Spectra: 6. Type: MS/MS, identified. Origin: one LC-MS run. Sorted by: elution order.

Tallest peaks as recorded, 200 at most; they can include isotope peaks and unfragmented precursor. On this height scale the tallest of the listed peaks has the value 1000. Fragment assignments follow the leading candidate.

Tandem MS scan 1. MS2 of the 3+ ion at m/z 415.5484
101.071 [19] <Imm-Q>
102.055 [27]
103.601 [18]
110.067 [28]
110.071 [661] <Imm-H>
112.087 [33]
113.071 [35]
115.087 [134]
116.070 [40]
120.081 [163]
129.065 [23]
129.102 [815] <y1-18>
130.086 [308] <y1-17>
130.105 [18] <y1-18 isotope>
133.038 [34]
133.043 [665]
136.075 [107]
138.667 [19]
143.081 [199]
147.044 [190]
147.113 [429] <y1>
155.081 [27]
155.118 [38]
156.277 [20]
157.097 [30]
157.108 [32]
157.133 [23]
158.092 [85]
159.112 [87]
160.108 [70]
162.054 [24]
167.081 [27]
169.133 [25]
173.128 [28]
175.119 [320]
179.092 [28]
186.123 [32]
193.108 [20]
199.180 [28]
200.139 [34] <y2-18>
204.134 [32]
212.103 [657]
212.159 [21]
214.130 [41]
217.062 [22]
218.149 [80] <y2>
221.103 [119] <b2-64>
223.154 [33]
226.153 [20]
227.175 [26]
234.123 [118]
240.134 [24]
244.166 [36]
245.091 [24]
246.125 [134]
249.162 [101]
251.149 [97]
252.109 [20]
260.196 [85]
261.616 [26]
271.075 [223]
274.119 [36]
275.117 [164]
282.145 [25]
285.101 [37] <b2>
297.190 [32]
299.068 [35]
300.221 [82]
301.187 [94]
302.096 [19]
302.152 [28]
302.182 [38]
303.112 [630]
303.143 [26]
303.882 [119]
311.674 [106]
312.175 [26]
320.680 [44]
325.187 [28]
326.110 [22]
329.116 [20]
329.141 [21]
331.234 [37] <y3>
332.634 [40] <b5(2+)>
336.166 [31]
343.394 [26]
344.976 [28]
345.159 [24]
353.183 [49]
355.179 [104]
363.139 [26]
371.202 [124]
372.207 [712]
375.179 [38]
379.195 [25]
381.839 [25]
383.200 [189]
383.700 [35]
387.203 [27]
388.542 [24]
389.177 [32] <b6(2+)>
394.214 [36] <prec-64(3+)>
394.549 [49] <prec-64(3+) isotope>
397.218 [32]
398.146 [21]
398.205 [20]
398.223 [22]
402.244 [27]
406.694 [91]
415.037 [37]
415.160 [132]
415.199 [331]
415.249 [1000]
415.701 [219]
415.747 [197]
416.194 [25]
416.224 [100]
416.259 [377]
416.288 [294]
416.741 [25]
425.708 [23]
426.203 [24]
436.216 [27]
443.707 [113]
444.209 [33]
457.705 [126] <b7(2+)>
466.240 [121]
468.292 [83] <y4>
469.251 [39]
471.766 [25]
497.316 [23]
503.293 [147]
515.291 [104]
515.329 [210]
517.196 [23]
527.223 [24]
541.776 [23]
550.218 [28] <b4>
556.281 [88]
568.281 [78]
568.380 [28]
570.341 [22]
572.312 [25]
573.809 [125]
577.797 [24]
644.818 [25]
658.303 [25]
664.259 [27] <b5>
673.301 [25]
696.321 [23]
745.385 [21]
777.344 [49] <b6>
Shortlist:
* M[Oxidation]HQHNIHLAK - 99%
Monoisotopic mass: 1243.6244 Da | Source protein: Nicotinamide/nicotinic acid mononucleotide adenylyltransferase 3 (NMNAT3, Q96T66)

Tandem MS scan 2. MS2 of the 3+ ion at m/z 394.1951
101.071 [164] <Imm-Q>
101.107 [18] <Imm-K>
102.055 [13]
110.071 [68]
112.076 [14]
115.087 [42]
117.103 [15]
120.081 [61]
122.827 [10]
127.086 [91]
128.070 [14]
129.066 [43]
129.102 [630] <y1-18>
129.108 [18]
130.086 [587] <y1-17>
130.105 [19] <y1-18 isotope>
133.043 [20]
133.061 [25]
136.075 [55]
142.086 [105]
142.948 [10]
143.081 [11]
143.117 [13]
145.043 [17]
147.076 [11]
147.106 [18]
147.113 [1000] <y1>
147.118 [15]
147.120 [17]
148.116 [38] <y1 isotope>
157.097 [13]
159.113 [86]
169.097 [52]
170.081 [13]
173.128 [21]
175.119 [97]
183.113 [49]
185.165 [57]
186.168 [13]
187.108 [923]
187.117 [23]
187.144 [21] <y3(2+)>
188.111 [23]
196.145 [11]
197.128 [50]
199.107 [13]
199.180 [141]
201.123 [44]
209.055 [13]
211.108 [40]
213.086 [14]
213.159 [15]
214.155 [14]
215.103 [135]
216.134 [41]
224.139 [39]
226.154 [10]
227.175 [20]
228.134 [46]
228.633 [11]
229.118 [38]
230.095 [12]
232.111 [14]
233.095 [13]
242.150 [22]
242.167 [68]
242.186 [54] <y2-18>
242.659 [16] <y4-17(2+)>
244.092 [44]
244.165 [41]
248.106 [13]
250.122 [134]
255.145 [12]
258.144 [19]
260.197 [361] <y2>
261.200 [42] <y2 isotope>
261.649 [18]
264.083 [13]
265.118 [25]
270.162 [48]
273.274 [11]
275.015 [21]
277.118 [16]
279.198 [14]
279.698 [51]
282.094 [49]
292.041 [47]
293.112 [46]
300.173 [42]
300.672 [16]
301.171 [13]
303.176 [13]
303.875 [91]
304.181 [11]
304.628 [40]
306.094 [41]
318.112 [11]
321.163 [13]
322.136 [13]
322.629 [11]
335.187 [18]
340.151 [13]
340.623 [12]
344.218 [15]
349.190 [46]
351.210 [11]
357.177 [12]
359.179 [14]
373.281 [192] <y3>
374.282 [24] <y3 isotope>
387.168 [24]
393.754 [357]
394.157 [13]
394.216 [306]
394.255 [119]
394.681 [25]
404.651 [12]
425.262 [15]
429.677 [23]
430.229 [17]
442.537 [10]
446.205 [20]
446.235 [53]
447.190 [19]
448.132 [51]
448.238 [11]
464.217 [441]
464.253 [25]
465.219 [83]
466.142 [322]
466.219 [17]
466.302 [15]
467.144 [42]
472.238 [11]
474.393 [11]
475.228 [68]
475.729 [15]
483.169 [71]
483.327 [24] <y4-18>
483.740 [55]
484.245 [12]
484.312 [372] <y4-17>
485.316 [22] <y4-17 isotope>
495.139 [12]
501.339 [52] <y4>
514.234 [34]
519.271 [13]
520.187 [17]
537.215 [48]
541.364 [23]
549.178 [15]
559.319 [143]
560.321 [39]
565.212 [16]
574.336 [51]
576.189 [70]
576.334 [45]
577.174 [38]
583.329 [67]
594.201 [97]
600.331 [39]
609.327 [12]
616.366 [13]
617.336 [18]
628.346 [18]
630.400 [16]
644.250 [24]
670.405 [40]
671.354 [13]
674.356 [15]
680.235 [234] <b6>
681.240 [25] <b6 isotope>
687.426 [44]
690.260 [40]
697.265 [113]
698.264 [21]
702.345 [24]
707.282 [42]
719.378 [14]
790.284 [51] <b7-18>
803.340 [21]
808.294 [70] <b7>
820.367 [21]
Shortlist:
* DAQM[Oxidation]M[Oxidation]AQILK - 90%
Monoisotopic mass: 1179.5628 Da | Source protein: Transcription initiation factor TFIID subunit 9 (TAF9, Q16594)

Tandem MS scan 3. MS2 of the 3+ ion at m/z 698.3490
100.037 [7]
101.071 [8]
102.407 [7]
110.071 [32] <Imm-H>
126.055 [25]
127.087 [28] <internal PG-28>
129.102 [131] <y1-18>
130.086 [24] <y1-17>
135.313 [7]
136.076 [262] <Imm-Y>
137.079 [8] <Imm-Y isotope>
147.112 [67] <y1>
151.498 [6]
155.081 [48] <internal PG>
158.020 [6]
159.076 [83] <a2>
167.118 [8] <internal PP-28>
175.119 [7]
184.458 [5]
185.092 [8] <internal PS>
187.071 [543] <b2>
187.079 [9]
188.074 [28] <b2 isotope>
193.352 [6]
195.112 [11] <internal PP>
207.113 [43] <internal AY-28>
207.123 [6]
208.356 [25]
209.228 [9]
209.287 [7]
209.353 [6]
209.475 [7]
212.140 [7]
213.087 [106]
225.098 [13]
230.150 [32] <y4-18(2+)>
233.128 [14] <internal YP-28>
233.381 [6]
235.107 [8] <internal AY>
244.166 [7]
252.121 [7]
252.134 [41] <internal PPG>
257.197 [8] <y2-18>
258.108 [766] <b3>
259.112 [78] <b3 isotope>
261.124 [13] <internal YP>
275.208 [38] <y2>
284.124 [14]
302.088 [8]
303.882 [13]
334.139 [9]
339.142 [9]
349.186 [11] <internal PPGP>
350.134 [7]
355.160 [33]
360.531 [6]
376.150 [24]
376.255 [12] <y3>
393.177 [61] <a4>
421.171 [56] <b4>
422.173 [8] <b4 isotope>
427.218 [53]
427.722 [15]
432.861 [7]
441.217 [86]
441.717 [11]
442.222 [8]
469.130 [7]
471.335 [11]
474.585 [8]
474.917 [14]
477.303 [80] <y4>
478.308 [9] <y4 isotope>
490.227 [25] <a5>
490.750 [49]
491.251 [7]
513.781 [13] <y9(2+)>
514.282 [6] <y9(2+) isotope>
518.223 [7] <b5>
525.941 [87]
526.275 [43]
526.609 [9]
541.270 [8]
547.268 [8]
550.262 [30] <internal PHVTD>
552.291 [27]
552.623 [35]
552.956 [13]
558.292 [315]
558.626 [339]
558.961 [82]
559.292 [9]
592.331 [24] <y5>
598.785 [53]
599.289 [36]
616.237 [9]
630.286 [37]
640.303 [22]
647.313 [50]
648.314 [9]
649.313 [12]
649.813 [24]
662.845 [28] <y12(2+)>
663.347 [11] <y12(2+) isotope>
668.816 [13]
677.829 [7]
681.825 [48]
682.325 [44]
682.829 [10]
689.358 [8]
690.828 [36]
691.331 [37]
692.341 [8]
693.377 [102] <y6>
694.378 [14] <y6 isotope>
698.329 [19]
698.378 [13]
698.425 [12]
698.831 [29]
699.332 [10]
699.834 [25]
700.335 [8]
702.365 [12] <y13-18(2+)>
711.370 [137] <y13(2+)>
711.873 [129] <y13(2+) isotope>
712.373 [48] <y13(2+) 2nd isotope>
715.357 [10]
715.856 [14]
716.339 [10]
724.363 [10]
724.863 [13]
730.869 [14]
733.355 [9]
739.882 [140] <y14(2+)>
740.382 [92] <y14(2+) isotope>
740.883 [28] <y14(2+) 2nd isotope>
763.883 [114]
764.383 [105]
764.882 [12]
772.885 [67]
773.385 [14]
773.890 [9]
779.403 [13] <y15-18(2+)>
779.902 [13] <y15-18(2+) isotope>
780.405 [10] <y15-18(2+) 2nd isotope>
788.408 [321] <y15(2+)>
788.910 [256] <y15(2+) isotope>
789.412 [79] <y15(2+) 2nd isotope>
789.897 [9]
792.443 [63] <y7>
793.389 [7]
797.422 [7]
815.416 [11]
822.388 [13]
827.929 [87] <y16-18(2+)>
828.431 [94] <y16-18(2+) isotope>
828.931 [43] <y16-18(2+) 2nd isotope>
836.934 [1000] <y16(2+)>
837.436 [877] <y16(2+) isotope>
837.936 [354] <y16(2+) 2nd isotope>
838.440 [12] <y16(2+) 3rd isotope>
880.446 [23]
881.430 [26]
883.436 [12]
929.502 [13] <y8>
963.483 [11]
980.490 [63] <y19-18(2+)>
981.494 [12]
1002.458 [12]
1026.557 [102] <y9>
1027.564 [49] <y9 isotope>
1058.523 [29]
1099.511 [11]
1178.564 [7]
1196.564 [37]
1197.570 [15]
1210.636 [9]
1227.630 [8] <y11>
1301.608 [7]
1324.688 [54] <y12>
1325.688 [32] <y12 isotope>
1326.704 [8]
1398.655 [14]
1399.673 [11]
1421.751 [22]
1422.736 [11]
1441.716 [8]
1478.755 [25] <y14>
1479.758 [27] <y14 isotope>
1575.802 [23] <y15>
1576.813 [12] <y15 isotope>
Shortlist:
* DAAYPPGPPSNPHVTDTTKK - 99%
Monoisotopic mass: 2092.0225 Da | Source protein: Titin (TTN, Q8WZ42)

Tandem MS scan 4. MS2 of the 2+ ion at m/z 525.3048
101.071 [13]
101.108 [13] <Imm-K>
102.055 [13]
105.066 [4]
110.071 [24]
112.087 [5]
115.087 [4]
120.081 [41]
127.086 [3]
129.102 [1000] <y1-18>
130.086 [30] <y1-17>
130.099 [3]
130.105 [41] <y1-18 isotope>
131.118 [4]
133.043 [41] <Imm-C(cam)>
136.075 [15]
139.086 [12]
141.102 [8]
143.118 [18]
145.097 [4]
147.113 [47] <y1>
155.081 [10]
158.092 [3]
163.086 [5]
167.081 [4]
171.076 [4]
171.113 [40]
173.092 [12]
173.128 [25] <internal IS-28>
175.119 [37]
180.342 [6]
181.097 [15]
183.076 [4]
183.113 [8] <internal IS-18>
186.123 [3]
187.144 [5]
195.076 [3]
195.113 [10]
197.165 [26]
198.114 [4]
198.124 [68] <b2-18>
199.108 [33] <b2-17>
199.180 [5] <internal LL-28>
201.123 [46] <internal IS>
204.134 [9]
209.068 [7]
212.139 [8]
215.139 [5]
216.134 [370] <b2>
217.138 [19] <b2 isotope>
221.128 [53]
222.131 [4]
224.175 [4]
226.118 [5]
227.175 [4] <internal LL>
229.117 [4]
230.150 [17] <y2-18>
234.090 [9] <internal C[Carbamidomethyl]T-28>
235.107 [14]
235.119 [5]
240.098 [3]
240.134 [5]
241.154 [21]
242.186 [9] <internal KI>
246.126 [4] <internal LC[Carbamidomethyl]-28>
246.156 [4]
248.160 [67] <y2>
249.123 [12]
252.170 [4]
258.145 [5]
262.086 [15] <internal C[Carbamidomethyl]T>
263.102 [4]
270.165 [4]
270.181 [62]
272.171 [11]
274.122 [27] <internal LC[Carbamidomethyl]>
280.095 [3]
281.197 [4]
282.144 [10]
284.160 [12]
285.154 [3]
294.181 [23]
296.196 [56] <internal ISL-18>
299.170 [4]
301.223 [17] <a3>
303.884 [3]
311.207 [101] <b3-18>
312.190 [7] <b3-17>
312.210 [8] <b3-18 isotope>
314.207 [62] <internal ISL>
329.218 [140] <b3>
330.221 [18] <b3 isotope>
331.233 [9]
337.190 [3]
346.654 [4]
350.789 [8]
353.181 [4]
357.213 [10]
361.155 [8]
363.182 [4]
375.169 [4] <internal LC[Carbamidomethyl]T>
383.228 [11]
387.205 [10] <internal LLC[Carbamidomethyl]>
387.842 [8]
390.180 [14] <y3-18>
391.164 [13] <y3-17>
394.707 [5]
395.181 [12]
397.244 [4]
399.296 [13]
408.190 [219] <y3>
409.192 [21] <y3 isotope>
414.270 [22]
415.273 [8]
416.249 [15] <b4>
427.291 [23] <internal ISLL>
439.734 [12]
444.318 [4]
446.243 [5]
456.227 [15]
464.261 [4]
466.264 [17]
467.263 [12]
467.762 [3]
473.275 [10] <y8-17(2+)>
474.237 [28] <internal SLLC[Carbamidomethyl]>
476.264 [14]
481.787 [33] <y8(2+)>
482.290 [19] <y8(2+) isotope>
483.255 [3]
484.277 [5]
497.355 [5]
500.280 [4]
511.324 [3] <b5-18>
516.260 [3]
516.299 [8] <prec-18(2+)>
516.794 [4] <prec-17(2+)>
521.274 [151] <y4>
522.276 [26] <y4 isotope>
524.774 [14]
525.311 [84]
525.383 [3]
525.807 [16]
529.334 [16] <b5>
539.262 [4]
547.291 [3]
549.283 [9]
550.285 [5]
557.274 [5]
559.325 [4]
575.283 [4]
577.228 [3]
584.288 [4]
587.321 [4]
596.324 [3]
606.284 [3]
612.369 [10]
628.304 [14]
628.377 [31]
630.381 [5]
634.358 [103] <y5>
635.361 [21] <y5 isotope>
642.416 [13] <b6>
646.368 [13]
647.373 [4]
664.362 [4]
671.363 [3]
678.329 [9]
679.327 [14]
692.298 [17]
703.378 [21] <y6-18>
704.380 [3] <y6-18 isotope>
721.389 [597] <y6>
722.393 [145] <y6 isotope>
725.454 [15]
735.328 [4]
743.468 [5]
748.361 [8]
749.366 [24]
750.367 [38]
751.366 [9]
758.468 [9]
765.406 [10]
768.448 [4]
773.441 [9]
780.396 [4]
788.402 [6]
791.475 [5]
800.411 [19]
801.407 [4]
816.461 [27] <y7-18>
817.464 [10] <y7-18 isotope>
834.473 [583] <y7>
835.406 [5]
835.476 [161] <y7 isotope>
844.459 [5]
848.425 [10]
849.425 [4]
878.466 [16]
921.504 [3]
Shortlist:
* SKISLLC[Carbamidomethyl]TK - 99%
Monoisotopic mass: 1048.5951 Da | Source protein: Atrial natriuretic peptide-converting enzyme (CORIN, Q9Y5Q5)

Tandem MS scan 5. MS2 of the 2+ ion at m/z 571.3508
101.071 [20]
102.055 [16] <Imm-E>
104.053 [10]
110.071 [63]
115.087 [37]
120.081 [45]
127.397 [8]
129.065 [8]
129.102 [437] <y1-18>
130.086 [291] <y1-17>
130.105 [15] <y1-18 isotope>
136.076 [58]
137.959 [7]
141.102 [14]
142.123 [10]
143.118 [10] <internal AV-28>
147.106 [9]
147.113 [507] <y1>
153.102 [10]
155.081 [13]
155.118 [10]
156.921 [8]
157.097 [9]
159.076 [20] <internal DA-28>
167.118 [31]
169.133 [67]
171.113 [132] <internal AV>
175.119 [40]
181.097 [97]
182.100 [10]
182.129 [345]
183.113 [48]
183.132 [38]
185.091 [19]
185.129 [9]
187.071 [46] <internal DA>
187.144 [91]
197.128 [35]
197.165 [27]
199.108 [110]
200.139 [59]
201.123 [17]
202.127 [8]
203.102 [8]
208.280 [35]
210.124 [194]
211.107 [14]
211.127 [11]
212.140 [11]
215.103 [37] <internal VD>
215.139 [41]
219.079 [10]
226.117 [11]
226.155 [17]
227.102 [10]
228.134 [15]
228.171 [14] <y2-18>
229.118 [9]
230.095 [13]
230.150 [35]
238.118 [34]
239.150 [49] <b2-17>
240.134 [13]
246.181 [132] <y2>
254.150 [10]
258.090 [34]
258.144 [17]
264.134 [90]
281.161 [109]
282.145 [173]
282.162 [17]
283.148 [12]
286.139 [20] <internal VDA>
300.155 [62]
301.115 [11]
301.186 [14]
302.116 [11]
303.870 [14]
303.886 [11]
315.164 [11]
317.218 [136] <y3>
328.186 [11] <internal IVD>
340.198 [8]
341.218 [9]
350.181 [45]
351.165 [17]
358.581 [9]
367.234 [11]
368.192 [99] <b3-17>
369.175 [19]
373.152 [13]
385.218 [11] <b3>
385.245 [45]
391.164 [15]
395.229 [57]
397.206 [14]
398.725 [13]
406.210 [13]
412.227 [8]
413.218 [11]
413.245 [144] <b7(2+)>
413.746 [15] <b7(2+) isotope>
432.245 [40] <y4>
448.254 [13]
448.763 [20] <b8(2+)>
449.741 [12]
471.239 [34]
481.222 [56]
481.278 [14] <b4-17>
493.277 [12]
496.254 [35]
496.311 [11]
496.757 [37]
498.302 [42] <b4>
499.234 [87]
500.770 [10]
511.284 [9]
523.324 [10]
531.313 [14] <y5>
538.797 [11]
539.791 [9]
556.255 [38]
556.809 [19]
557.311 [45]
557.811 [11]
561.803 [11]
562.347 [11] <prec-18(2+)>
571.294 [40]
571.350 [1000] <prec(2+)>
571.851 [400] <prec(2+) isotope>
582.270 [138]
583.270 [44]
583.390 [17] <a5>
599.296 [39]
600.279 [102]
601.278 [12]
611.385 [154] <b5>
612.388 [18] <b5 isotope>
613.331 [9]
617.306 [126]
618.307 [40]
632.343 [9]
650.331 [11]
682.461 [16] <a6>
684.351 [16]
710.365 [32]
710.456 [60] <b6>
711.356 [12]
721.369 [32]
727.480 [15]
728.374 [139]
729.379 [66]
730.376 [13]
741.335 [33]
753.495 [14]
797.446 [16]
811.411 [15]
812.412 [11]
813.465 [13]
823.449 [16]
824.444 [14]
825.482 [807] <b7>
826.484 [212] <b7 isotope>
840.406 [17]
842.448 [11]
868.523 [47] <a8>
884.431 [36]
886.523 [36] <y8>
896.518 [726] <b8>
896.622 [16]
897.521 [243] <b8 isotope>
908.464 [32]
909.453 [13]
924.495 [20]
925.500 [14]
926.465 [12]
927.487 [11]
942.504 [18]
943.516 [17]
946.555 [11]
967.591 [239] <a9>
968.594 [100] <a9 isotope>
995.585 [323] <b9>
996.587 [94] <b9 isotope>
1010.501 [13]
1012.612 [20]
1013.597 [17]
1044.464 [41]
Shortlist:
* VREIIVDAVK - 99%
Monoisotopic mass: 1140.6867 Da | Source protein: Ribonucleoside-diphosphate reductase subunit M2 B (RRM2B, Q7LG56)

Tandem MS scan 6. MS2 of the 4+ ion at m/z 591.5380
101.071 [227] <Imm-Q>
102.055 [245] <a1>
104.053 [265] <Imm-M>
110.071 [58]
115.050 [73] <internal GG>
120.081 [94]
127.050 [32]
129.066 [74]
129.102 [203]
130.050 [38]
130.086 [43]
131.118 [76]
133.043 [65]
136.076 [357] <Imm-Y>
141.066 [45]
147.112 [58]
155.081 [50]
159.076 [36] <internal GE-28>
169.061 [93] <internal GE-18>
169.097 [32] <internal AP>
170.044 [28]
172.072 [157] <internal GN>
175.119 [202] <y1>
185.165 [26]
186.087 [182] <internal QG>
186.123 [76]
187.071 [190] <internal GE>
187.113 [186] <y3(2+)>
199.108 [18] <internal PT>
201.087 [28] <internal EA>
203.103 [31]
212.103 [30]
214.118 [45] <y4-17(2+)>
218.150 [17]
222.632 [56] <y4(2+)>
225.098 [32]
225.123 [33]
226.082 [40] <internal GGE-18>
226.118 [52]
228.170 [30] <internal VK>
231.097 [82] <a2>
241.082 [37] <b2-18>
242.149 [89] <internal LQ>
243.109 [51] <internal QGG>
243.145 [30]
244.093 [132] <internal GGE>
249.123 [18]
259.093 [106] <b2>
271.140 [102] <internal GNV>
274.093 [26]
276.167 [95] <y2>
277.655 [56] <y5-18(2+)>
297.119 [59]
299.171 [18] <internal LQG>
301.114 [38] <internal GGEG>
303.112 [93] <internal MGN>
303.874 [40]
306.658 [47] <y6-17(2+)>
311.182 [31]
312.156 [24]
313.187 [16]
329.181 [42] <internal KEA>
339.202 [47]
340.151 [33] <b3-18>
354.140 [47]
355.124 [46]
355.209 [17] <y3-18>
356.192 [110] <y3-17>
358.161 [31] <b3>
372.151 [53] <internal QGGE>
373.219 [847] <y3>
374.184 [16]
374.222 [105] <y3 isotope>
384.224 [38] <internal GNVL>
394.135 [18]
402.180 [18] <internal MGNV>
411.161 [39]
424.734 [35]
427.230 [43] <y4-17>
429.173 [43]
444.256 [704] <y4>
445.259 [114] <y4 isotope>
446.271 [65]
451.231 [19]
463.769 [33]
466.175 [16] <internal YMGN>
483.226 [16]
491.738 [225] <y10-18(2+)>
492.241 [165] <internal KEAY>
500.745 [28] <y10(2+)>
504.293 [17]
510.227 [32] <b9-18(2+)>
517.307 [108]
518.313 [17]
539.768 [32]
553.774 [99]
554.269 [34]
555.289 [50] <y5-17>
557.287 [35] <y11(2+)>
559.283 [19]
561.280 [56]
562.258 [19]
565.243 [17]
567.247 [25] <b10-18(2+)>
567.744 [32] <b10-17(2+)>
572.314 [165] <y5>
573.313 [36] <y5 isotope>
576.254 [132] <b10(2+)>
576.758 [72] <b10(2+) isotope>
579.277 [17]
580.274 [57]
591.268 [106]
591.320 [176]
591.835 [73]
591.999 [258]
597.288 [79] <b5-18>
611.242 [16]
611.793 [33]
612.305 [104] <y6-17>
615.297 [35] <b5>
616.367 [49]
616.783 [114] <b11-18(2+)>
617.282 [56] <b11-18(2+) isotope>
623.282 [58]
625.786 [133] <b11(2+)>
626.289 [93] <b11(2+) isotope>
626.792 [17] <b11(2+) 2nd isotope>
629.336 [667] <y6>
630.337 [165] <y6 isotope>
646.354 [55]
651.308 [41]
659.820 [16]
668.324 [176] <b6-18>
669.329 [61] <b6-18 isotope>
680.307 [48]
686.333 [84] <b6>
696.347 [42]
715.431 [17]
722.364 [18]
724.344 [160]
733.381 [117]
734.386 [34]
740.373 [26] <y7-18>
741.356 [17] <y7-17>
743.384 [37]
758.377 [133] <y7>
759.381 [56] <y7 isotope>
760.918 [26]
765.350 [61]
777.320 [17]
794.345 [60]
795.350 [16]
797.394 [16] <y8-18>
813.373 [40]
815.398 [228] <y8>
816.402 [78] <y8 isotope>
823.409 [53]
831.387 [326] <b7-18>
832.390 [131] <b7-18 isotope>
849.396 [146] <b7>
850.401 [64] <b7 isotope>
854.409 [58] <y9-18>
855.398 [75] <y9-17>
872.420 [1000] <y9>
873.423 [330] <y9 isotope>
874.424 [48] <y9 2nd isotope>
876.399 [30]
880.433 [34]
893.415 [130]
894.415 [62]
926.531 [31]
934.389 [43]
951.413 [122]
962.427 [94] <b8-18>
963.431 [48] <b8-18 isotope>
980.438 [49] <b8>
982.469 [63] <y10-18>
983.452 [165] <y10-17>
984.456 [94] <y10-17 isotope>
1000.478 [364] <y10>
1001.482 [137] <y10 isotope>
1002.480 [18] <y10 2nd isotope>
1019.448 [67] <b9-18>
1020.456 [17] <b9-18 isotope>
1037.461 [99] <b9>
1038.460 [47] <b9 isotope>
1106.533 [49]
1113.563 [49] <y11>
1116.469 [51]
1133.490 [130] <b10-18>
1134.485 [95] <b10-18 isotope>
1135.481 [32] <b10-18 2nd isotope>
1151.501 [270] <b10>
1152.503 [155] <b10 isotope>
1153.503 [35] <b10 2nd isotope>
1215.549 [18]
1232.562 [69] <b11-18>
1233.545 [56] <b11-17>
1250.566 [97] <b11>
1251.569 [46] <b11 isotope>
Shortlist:
* EEVKEAYMGNVLQGGEGQAPTR - 99%
Monoisotopic mass: 2362.1223 Da | Source protein: Acetyl-CoA acetyltransferase, mitochondrial (ACAT1, P24752)

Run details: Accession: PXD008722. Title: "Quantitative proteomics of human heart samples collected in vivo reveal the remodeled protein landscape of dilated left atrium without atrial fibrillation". Species of origin: Homo sapiens. The sample was digested using trypsin. Fragmentation by HCD; spectra measured on Q Exactive.